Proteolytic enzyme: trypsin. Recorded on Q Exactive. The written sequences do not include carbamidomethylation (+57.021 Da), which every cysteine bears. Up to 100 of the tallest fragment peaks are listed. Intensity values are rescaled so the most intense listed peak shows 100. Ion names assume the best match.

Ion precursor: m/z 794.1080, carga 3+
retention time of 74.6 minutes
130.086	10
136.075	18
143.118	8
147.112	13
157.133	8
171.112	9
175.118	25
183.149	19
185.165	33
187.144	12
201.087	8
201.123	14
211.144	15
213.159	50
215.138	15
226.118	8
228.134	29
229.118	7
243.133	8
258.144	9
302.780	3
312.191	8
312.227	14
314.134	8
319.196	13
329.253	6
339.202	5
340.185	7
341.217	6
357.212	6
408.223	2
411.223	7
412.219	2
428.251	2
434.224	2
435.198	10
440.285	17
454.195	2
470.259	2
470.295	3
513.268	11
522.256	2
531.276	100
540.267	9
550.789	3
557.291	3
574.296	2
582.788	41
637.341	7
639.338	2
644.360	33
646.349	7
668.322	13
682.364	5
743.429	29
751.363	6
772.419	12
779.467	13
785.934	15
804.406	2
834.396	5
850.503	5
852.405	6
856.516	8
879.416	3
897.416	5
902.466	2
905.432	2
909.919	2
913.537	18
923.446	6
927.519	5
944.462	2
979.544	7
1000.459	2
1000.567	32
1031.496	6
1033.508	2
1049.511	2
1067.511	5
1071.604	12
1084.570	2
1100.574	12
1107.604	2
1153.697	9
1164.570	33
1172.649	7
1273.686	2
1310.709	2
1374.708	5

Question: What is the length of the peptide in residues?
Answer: Residues: 23.

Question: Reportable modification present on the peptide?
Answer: None to report.

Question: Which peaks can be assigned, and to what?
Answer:
147.112: y1
319.196: y3
434.224: y4
531.276: y5
644.360: y6
743.429: y7
856.516: y8
913.537: y9
1000.567: y10
1071.604: y11
1172.649: y12
1084.570: y21 2+
213.159: b2
312.227: b3
440.285: b4
779.467: b7
850.503: b8
979.544: b9
1107.604: b10
130.086: y1-NH3
201.123: y2-NH3
513.268: y5-H2O
185.165: a2
143.118: internal GL-CO
171.112: internal GL
183.149: internal PL-CO
201.087: internal EA
211.144: internal PL
215.138: internal LE-CO
226.118: internal QP
228.134: internal VQ
243.133: internal LE
258.144: internal SGL
314.134: internal PDT
339.202: internal QPL
340.185: internal PLE
341.217: internal LVQ
357.212: internal SGLV
411.223: internal PLEA
540.267: internal PLEAE
668.322: internal PLEAEQ

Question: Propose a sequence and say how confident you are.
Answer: {"VLVQPLEAEQTTASGLVIPDTAK": "99%"}

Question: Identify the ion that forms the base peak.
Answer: That peak, m/z 531.276, is y5: the last 5 residues (PDTAK), charge 1+.

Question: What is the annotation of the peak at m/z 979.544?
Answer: Peak m/z 979.544 -> b9: the first 9 residues (VLVQPLEAE), charge 1+.

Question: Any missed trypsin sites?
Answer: Count: 0.